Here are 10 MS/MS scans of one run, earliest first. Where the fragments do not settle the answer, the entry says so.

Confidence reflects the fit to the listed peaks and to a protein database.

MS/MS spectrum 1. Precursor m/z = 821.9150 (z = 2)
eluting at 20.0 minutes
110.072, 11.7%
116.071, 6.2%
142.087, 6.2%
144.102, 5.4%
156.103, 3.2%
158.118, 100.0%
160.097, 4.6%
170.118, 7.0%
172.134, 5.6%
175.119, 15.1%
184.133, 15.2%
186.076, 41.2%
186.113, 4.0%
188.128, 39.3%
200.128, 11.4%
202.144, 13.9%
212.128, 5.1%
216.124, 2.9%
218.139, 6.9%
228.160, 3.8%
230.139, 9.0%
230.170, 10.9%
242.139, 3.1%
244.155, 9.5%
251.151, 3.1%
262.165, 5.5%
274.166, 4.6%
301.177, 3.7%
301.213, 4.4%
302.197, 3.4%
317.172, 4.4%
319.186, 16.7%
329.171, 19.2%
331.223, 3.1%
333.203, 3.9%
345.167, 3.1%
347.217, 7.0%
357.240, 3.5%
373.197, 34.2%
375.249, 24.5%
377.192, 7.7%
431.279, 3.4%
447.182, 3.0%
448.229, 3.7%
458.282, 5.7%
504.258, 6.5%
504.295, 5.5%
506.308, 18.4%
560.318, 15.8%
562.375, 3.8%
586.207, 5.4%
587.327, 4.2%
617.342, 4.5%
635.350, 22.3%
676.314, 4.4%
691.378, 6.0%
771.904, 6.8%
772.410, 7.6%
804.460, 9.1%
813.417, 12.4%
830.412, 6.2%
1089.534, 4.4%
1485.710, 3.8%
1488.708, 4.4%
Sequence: [+229.1629]-K[+100.0160]EQDTSAHLER (low, 40%)
Fragment annotation: 110.07 (H immonium) | 175.12 (y1) | 230.17 (cleaved tag) | 458.28 (b1) | 587.33 (b2) | 813.42 (y7) | 830.41 (b4) | 1089.53 (b7)

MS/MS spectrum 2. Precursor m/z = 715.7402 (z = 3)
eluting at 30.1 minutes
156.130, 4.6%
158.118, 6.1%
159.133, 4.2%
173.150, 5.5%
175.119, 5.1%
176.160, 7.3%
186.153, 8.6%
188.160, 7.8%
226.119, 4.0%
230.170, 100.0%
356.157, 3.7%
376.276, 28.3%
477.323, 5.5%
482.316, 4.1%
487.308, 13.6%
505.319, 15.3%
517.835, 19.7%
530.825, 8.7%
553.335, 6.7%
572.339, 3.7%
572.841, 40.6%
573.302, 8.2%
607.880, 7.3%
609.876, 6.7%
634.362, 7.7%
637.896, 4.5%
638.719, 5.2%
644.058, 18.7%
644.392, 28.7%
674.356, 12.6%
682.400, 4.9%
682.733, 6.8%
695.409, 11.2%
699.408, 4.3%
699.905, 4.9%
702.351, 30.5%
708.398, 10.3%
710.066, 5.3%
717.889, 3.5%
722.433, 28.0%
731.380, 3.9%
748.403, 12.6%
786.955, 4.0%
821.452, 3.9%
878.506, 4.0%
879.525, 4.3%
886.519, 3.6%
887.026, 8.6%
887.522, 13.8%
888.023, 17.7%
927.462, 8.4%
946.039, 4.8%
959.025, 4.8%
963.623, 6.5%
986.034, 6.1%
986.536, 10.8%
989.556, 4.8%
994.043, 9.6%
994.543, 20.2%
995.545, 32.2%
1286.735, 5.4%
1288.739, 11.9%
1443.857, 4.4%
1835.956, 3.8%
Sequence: [+229.1629]-DK[+100.0160]EPQLK[+229.1629]NEEK[+229.1629] (high, 90%)
Theoretical neutral mass: 2144.1933 Da; Intensity explained: 41%; Protein match: Triadin (Trdn, E9Q9K5)
Fragment annotation: 230.17 (cleaved tag) | 376.28 (y1) | 487.31 (y2-H2O) | 505.32 (y2) | 553.34 (y5++) | 609.88 (y6++) | 634.36 (y3) | 674.36 (a3) | 699.41 (b7++) | 699.91 (b7++ M+1) | 702.35 (b3) | 710.07 (precursor-NH3+++) | 722.43 (y8++) | 731.38 (y4-NH3) | 748.40 (y4) | 786.96 (y9++) | 927.46 (b5) | 1443.86 (y8)

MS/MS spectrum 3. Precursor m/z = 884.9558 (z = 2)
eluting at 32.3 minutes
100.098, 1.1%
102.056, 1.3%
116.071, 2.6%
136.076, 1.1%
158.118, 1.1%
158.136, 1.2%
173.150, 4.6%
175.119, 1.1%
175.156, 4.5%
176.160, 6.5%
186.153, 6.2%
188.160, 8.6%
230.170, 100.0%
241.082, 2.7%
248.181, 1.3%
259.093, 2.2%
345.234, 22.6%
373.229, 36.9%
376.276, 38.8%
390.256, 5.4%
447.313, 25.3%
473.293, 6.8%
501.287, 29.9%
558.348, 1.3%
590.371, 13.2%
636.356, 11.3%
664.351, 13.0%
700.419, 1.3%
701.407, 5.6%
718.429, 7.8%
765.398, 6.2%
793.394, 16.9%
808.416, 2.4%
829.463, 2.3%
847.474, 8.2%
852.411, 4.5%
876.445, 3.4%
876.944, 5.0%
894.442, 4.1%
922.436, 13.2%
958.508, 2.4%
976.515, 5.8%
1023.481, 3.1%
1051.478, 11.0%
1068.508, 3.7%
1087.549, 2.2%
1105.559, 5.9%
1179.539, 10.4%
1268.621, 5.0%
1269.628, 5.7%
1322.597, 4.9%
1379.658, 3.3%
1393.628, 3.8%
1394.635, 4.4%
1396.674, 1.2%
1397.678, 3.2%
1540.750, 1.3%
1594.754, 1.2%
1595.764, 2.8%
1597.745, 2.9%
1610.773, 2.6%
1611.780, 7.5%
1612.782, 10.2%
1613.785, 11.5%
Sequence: [+229.1629]-E[+14.0157]QYEEEQE[+14.0157]AK[+229.1629] (high, 90%)
Theoretical neutral mass: 1767.8933 Da; Intensity explained: 82%
Fragment annotation: 102.06 (E immonium) | 136.08 (Y immonium) | 230.17 (cleaved tag) | 241.08 (internal EE-H2O) | 259.09 (internal EE) | 345.23 (a1) | 373.23 (b1) | 376.28 (y1) | 447.31 (y2) | 473.29 (a2) | 501.29 (b2) | 590.37 (y3) | 636.36 (a3) | 664.35 (b3) | 700.42 (y4-H2O) | 701.41 (y4-NH3) | 718.43 (y4) | 765.40 (a4) | 793.39 (b4) | 829.46 (y5-H2O) | 847.47 (y5) | 876.45 (precursor-NH3++) | 876.94 (precursor-NH3++ M+1) | 894.44 (a5) | 922.44 (b5) | 958.51 (y6-H2O) | 976.52 (y6) | 1023.48 (a6) | 1051.48 (b6) | 1087.55 (y7-H2O) | 1105.56 (y7) | 1179.54 (b7) | 1268.62 (y8) | 1269.63 (y8 M+1) | 1322.60 (b8) | 1379.66 (y9-NH3) | 1393.63 (b9) | 1394.64 (b9 M+1) | 1396.67 (y9)

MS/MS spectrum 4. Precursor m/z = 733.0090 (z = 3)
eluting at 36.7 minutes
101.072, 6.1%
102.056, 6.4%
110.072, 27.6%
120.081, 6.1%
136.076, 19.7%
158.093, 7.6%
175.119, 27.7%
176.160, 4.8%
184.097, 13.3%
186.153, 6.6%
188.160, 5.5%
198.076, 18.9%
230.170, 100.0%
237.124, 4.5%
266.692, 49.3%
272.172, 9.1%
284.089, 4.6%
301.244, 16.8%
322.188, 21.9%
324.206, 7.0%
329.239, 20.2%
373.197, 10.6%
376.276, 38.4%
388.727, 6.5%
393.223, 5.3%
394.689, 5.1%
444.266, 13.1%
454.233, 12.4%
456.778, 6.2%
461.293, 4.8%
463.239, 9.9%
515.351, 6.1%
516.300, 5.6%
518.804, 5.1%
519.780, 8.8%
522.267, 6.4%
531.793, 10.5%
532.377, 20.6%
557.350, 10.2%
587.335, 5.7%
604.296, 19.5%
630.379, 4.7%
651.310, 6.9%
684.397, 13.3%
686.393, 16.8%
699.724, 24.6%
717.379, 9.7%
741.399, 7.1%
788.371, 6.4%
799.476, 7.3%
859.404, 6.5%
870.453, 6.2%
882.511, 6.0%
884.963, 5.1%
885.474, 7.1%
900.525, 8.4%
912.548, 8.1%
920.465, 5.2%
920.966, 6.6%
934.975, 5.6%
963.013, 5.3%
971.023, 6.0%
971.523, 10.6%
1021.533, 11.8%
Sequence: [+229.1629]-VDC[+57.0215]LTEQC[+57.0215]TAHEEFAR isolated at M+2 (very high, 98%)
Theoretical neutral mass: 2193.9986 Da; Intensity explained: 38%; Protein match: Coiled-coil domain-containing protein 141 (Ccdc141, E9Q8Q6)
Fragment annotation: 101.07 (Q immonium) | 102.06 (E immonium) | 110.07 (H immonium) | 120.08 (F immonium) | 158.09 (y1-NH3) | 175.12 (y1) | 230.17 (cleaved tag) | 301.24 (a1) | 329.24 (b1) | 393.22 (y3) | 394.69 (y6++) | 444.27 (b2) | 522.27 (y4) | 604.30 (b3) | 651.31 (y5) | 717.38 (b4) | 788.37 (y6) | 859.40 (y7)

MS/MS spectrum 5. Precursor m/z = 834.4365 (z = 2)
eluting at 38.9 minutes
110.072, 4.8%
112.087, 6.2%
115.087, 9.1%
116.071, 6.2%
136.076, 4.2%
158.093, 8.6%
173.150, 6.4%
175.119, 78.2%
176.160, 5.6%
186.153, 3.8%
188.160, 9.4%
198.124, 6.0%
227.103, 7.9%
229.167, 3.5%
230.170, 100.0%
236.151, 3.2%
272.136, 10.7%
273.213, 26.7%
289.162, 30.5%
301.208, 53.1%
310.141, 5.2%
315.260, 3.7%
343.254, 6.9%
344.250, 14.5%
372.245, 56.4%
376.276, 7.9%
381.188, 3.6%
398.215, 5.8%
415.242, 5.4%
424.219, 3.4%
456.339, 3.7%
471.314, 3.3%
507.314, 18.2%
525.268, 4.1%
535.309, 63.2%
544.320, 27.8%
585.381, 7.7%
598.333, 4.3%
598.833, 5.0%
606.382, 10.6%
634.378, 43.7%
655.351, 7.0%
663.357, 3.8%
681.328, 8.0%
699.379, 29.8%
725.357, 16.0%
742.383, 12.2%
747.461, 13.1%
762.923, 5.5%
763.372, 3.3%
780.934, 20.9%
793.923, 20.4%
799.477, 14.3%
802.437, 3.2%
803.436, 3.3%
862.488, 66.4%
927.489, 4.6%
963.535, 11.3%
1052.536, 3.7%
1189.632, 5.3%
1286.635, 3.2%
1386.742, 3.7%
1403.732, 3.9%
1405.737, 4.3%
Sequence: [+229.1629]-AAYVLDTPEM[+15.9949]RR isolated at M+1 (high, 90%)
Theoretical neutral mass: 1665.8711 Da; Intensity explained: 61%
Fragment annotation: 112.09 (R-NH3 immonium) | 136.08 (Y immonium) | 158.09 (y1-NH3) | 175.12 (y1) | 227.10 (internal PE) | 230.17 (cleaved tag) | 273.21 (a1) | 301.21 (b1) | 344.25 (a2) | 372.25 (b2) | 507.31 (a3) | 535.31 (b3) | 606.38 (a4) | 634.38 (b4) | 747.46 (b5) | 862.49 (b6) | 963.54 (b7) | 1189.63 (b9)

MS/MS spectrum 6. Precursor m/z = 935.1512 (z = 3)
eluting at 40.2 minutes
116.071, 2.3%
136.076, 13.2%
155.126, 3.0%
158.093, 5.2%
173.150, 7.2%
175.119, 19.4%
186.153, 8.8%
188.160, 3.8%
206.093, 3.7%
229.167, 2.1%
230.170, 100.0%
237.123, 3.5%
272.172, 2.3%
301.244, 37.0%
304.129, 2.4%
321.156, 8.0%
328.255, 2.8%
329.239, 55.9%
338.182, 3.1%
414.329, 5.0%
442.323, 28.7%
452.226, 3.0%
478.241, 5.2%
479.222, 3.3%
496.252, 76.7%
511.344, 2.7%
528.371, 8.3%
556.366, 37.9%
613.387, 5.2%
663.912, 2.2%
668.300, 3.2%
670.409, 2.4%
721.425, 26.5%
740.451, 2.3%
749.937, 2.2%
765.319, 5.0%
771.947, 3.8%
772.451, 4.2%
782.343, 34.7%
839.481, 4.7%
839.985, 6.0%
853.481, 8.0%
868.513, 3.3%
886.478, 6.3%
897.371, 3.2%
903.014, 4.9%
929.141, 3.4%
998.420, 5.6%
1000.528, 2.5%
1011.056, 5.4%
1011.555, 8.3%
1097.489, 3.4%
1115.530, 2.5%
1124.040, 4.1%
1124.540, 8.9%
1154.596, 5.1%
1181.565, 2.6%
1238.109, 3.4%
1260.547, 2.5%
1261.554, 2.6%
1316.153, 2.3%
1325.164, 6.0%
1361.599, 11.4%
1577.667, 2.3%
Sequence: [+229.1629]-VLNPSGAK[+229.1629]TDTYVTDNGDGTYR isolated at M+1 (very high, 99%)
Theoretical neutral mass: 2801.4237 Da; Intensity explained: 87%; Protein match: Filamin-C (Flnc, Q8VHX6)
Fragment annotation: 136.08 (Y immonium) | 158.09 (y1-NH3) | 175.12 (y1) | 230.17 (cleaved tag) | 301.24 (a1) | 321.16 (y2-NH3) | 329.24 (b1) | 338.18 (y2) | 414.33 (a2) | 442.32 (b2) | 478.24 (y4-H2O) | 479.22 (y4-NH3) | 496.25 (y4) | 528.37 (a3) | 556.37 (b3) | 613.39 (b8++) | 663.91 (b9++) | 668.30 (y6) | 670.41 (internal PSGAK[+229.1629]) | 721.43 (b10++) | 740.45 (b5) | 765.32 (y7-NH3) | 771.95 (b11++) | 772.45 (b11++ M+1) | 782.34 (y7) | 853.48 (b12++) | 868.51 (b7) | 897.37 (y8) | 903.01 (b13++) | 929.14 (precursor-NH3+++) | 998.42 (y9) | 1011.06 (b15++) | 1011.56 (b15++ M+1) | 1097.49 (y10) | 1115.53 (y19-NH3++) | 1124.04 (y19++) | 1124.54 (y19++ M+1) | 1260.55 (y11) | 1261.55 (y11 M+1) | 1361.60 (y12) | 1577.67 (y14)

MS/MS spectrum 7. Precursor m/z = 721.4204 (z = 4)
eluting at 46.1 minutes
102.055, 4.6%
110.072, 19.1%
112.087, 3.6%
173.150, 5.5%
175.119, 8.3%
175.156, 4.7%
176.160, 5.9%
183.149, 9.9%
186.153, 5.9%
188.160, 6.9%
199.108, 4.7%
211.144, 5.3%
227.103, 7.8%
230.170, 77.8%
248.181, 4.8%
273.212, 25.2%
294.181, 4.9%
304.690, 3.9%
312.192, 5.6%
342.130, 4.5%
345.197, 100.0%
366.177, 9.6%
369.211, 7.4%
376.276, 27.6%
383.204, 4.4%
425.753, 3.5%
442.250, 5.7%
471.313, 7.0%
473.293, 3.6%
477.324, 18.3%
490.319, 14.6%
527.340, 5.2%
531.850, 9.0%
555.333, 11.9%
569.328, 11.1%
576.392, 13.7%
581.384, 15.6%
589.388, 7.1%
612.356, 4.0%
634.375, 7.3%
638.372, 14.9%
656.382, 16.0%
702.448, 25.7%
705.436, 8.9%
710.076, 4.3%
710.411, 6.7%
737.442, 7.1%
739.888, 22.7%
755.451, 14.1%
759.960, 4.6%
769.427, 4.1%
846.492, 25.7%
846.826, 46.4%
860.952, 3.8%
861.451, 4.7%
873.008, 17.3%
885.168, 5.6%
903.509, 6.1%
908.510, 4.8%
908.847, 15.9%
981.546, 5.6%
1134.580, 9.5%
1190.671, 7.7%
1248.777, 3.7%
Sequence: [+229.1629]-DPITVPERPEDLEVK[+229.1629]EVTK[+229.1629] isolated at M+1 (very high, 99%)
Theoretical neutral mass: 2880.6417 Da; Intensity explained: 73%; Protein match: Titin (Ttn, A2ASS6)
Fragment annotation: 102.06 (E immonium) | 112.09 (R-NH3 immonium) | 183.15 (internal PI-CO) | 199.11 (internal PE-CO) | 211.14 (internal PI) | 227.10 (internal PE) | 230.17 (cleaved tag) | 294.18 (internal PIT-H2O) | 312.19 (internal PIT) | 342.13 (internal PED) | 345.20 (b1) | 376.28 (y1) | 383.20 (internal PER) | 442.25 (b2) | 477.32 (y2) | 527.34 (a3) | 531.85 (y5++) | 555.33 (b3) | 569.33 (b8++) | 576.39 (y3) | 581.38 (y6++) | 634.38 (y12+++) | 638.37 (b4-H2O) | 656.38 (b4) | 702.45 (y8++) | 705.44 (y4) | 737.44 (b5-H2O) | 739.89 (b11++) | 755.45 (b5) | 759.96 (y9++) | 769.43 (b16+++) | 846.49 (y18+++) | 846.83 (y18+++ M+1) | 860.95 (b13++) | 861.45 (b13++ M+1) | 873.01 (y11++) | 981.55 (b7)

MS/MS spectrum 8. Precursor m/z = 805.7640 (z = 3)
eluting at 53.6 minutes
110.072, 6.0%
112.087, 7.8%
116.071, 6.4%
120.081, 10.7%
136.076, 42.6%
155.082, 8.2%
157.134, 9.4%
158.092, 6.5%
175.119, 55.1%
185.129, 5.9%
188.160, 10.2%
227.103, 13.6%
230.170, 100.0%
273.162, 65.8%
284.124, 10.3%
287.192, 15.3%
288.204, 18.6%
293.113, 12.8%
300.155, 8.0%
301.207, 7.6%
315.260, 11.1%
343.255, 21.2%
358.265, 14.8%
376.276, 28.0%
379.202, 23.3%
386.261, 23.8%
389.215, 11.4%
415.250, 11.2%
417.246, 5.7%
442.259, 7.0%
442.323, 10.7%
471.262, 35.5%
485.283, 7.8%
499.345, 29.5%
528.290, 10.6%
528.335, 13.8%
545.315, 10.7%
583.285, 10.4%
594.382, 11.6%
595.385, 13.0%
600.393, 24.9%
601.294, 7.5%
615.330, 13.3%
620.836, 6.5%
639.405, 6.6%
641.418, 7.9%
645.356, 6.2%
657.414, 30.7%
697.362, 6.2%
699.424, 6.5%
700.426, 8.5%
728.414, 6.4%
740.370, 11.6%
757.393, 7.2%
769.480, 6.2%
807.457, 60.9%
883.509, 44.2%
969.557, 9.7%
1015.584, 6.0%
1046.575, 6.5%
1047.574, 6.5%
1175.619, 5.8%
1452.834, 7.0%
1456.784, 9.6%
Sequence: [+229.1629]-GVLTGPEYEALDALPDAE[+14.0157]RR (moderate, 80%); or [+229.1629]-GVLTGPEYEALDALPDAER[+14.0157]R (very low, 10%)
Protein match: Nucleolar protein 3 (Nol3, Q9D1X0)
Fragment annotation (top candidate): 112.09 (R-NH3 immonium) | 136.08 (Y immonium) | 155.08 (internal GP) | 157.13 (internal AL-CO) | 158.09 (y1-NH3) | 175.12 (y1) | 185.13 (internal AL) | 227.10 (internal PE) | 230.17 (cleaved tag) | 273.16 (y4++) | 284.12 (internal GPE) | 287.19 (b1) | 293.11 (internal EY) | 300.16 (internal ALD) | 358.27 (a2) | 379.20 (y6++) | 386.26 (b2) | 471.26 (y8++) | 499.35 (b3) | 528.29 (y4-NH3) | 545.32 (y4) | 583.29 (internal PDAE[+14.0157]R) | 600.39 (b4) | 620.84 (y11++) | 639.41 (b5-H2O) | 657.41 (b5) | 740.37 (y6-NH3) | 757.39 (y6) | 883.51 (b7) | 1046.58 (b8) | 1047.57 (b8 M+1) | 1175.62 (b9)

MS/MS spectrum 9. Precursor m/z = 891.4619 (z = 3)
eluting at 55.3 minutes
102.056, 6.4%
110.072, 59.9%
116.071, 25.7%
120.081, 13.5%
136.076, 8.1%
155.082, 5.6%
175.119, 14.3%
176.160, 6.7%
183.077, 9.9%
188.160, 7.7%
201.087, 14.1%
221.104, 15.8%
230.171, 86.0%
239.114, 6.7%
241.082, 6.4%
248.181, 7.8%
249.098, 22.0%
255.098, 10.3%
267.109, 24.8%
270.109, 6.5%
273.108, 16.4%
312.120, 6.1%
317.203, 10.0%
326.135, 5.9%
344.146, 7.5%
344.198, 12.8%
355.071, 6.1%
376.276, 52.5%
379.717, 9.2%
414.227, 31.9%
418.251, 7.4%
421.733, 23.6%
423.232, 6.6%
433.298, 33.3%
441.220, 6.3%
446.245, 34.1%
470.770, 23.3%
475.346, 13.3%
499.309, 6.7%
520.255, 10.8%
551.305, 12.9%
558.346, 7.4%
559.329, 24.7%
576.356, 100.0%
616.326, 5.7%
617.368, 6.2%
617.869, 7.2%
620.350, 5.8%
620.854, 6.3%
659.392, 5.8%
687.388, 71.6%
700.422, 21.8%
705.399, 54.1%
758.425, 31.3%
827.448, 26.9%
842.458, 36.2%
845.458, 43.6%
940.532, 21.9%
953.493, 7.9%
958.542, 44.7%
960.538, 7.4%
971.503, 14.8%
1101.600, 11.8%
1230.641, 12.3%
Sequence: [+229.1629]-SELQASLE[+14.0157]EAEASLEHEE[+14.0157]GK[+229.1629] (high, 90%)
Theoretical neutral mass: 2671.3594 Da; Intensity explained: 75%; Protein match: Myosin-4 (Myh4, Q5SX39)
Fragment annotation: 102.06 (E immonium) | 110.07 (H immonium) | 183.08 (internal EA-H2O) | 201.09 (internal EA) | 230.17 (cleaved tag) | 239.11 (internal EH-CO) | 249.10 (internal EH-H2O) | 255.10 (internal E[+14.0157]E-H2O) | 267.11 (internal EH) | 273.11 (internal E[+14.0157]E) | 317.20 (b1) | 326.14 (internal E[+14.0157]EA-H2O) | 344.15 (internal E[+14.0157]EA) | 344.20 (y4-H2O++) | 376.28 (y1) | 418.25 (a2) | 421.73 (y5++) | 433.30 (y2) | 446.25 (b2) | 558.35 (y3-H2O) | 559.33 (b3) | 576.36 (y3) | 659.39 (a4) | 687.39 (b4) | 705.40 (y4) | 758.43 (b5) | 827.45 (b6-H2O) | 842.46 (y5) | 845.46 (b6) | 940.53 (b7-H2O) | 953.49 (y6-H2O) | 958.54 (b7) | 971.50 (y6) | 1101.60 (b8) | 1230.64 (b9)

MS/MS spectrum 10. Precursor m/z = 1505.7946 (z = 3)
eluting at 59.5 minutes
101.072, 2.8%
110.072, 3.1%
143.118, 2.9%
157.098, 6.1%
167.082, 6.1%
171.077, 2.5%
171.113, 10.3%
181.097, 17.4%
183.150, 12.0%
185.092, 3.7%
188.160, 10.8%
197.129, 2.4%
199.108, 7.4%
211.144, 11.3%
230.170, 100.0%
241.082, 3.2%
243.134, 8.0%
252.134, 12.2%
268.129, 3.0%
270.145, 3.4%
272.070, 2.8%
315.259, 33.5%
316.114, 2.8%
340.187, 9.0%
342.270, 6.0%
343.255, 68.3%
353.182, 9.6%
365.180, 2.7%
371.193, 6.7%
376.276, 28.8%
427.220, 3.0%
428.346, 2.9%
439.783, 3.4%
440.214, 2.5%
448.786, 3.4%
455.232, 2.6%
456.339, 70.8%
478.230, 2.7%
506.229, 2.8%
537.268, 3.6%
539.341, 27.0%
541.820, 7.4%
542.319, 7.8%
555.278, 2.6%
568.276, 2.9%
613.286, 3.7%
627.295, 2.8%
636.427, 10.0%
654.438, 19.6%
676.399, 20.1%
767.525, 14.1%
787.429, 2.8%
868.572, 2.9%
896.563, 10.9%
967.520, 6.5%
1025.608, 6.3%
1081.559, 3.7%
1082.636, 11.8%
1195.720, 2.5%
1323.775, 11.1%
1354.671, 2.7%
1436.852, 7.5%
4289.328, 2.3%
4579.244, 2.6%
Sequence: [+229.1629]-IIPTLEEGLQLPSPTATSQLPLESDAVEC[+57.0215]LNYQHYK[+229.1629] isolated at M+2 (high, 90%)
Theoretical neutral mass: 4512.3504 Da; Intensity explained: 87%; Protein match: Heterogeneous nuclear ribonucleoprotein K (Hnrnpk, P61979)
Fragment annotation: 101.07 (Q immonium) | 110.07 (H immonium) | 143.12 (internal GL-CO) | 157.10 (internal PS-CO) | 167.08 (internal PS-H2O) | 171.11 (internal GL) | 181.10 (internal PT-H2O) | 183.15 (internal IP-CO) | 185.09 (internal PS) | 199.11 (internal PT) | 211.14 (internal IP) | 230.17 (cleaved tag) | 243.13 (internal LE) | 252.13 (internal PTA-H2O) | 270.15 (internal PTA) | 315.26 (a1) | 316.11 (internal EEG) | 340.19 (internal PLE) | 343.26 (b1) | 371.19 (internal PTAT) | 376.28 (y1) | 427.22 (internal PLES) | 428.35 (a2) | 456.34 (b2) | 539.34 (y2) | 555.28 (internal PSPTAT) | 613.29 (internal PLESDA) | 627.30 (internal PTLEEG) | 636.43 (b4-H2O) | 654.44 (b4) | 676.40 (y3) | 767.53 (b5) | 787.43 (y4-NH3) | 868.57 (a6) | 896.56 (b6) | 967.52 (y5) | 1025.61 (b7) | 1081.56 (y6) | 1082.64 (b8) | 1195.72 (b9) | 1323.78 (b10) | 1354.67 (y8) | 1436.85 (b11)

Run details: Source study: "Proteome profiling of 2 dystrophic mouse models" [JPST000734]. The sample material stems from Mus musculus. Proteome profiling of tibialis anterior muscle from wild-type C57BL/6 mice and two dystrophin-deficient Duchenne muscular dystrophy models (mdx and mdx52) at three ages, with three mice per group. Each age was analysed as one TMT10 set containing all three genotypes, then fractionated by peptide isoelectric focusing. Sample details: strain: C57BL/6 background; material: tibialis anterior muscle; health: mixed: healthy and Duchenne muscular dystrophy models; time: 16 weeks of age; multiplexed genotypes: wild type, mdx, mdx52 (3 mice each); fraction: IEF fraction 37. Digestion enzyme: trypsin. Fragmentation: HCD; instrument: Q Exactive.